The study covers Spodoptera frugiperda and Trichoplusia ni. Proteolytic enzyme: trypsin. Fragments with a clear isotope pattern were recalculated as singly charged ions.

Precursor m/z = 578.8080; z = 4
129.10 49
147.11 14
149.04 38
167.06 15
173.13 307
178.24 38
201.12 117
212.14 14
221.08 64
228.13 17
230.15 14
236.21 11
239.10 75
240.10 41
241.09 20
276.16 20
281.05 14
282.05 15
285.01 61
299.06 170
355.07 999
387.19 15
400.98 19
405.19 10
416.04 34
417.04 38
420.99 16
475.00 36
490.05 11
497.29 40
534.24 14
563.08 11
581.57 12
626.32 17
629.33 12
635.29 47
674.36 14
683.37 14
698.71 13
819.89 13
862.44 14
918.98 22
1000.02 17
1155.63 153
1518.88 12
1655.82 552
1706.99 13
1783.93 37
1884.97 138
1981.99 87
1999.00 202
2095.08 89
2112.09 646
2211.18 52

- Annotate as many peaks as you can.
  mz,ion
147.11,y1
276.16,y2
405.19,y3
534.24,y4
635.29,y5
1655.82,y14
1783.93,y15
1884.97,y16
1999.00,y17
2112.09,y18
2211.18,y19
201.12,b2
129.10,y1-H2O
387.19,y3-H2O
1981.99,y17-NH3
2095.08,y18-NH3
173.13,a2
212.14,internal TK-H2O
228.13,internal IN
230.15,internal TK
497.29,internal RPKD

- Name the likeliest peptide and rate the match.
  {"TVINTKPARPKDENLTEEEK": "99%"}

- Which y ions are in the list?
  y1, y2, y3, y4, y5, y14, y15, y16, y17, y18 and y19.

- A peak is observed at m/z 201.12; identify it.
  The peak at m/z 201.12 is assigned to b2, which represents the first 2 residues (TV), charge 1+.

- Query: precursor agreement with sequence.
  The error is +0.4 ppm relative to the theoretical m/z of 578.8078.

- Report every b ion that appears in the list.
  b2.